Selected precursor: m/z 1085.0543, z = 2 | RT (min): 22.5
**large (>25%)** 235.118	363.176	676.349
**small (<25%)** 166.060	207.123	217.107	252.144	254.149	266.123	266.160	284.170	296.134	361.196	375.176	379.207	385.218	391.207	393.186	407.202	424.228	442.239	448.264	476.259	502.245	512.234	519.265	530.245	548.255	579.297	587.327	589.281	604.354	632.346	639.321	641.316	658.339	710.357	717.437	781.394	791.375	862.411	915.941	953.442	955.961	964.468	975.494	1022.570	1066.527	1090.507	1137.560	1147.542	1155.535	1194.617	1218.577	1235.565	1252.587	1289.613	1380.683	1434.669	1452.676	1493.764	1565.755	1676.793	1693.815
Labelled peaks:
internal-PH-CO 207.123
internal-PH 235.118
internal-HQ 266.123
y2-H2O 266.160
y2 284.170
internal-HGT 296.134
internal-PHQ 363.176
internal-HQI 379.207
y3 385.218
internal-PHGT 393.186
y4-H2O 424.228
y4 442.239
internal-PHQI 476.259
internal-PHGTH 530.245
y5 579.297
b5-NH3 587.327
b5 604.354
internal-PHQIY 639.321
y6-H2O 658.339
y6 676.349
internal-PHQIYA 710.357
b6 717.437
y7 791.375
y8 862.411
y17^2 915.941
y18-NH3^2 955.961
y18^2 964.468
y9 975.494
b9 1022.570
y11 1147.542
b11 1194.617
y12 1218.577
y13 1289.613
y14-H2O 1434.669
y14 1452.676
b14 1493.764
y15 1565.755
y16-NH3 1676.793
y16 1693.815
Best match: IKPHQIYAAGDLADPHGTHK - 99%
Mods: none
Calculated mass: 2168.1127 Da
Precursor mass error: -8.6 ppm
Explained intensity: 80%
Backbone bonds with an ion: 16 of 19

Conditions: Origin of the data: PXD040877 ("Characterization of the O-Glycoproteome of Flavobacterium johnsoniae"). The sample material stems from Flavobacterium johnsoniae UW101. Sample conditions: strain: UW101; material: soluble fraction; extract: SDS-PAGE gel bands, trypsin digest. For digestion, trypsin was used. Spectrometer: Orbitrap Fusion Lumos.